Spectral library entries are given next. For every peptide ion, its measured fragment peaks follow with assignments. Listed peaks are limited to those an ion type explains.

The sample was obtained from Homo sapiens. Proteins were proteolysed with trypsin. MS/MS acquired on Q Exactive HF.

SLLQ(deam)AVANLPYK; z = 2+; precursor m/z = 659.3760
129.102 34 y1-H2O
130.086 14 y1-NH3
136.075 39 Imm-Y
147.112 35 y1
173.128 100 a2
201.123 99 b2
215.138 34 int LQ(deam)-CO
243.133 34 int LQ(deam)
261.123 12 int PY
314.169 14 int LQ(deam)A
314.207 18 b3
407.228 84 y3
520.314 13 y4
634.358 14 y5
705.393 37 y6
804.462 32 y7
875.498 45 y8
1004.541 26 y9
1117.620 12 y10
Certainty: very strong

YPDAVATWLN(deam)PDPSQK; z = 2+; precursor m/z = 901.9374
129.102 17 y1-H2O
130.086 6 y1-NH3
136.075 28 Imm-Y
147.112 12 y1
159.076 7 int DA-CO
187.071 6 int DA
213.086 18 int PD
233.128 11 a2
258.143 8 y2-NH3
261.123 6 b2
275.170 7 y2
284.124 29 int PDA
313.150 7 int PSQ
376.149 17 b3
383.191 23 int PDAV
419.193 9 a4
441.247 9 y4-H2O
447.186 22 b4
454.229 11 int PDAVA
459.255 100 y4
518.261 21 a5
546.255 15 b5
589.298 6 a6
617.290 8 b6
671.334 57 y6
700.328 6 b7-H2O
786.361 11 y7
899.445 9 y8
1085.527 11 y9
1132.533 6 b10
1186.572 12 y10
1257.604 17 y11
1356.672 6 y12
Certainty: very strong

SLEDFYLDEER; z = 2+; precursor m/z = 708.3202
102.055 10 Imm-E
120.081 58 Imm-F
136.075 38 Imm-Y
173.128 100 a2
175.119 24 y1
201.123 48 b2
215.138 10 int LE-CO
229.116 8 int LD
243.133 7 int LE
245.075 10 int ED
304.160 12 y2
433.203 16 y3
548.229 16 y4
661.313 23 y5
824.370 26 y6
971.442 17 y7
1086.470 18 y8
1215.512 20 y9
Certainty: very strong

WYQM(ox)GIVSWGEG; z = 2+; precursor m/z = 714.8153
101.071 13 Imm-Q
102.055 21 Imm-E
136.075 48 Imm-Y
159.091 93 Imm-W
187.071 100 y2-H2O
205.080 9 y2
262.102 15 y3
318.147 13 int M(ox)GI
331.139 15 int SWG
350.148 9 b2
373.146 10 int WGE
448.179 11 y4
460.181 12 int SWGE
478.204 10 b3
795.349 12 b6
Certainty: very strong

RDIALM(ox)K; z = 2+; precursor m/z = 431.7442
112.087 10 Imm-R-NH3
129.102 100 y1-H2O
130.086 31 y1-NH3
147.112 54 y1
230.150 16 y2-CH4SO
294.147 13 y2
399.744 48 prec-CH4SO^2+
456.259 22 b4
541.347 15 a5
569.340 43 b5
652.374 11 b6-CH4SO
689.357 23 y6-NH3
Certainty: strong

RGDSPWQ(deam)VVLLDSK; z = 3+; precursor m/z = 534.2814
129.102 58 y1-H2O
130.086 21 y1-NH3
147.112 42 y1
159.091 44 Imm-W
234.144 74 y2
329.154 22 b3
349.170 47 y3
350.167 19 b6^2+
416.187 97 b4
462.254 53 y4
513.237 18 b5
575.339 71 y5
671.319 29 a6
674.408 51 y6
699.313 70 b6
773.473 37 y7
828.361 100 b7
927.430 24 b8
Certainty: very strong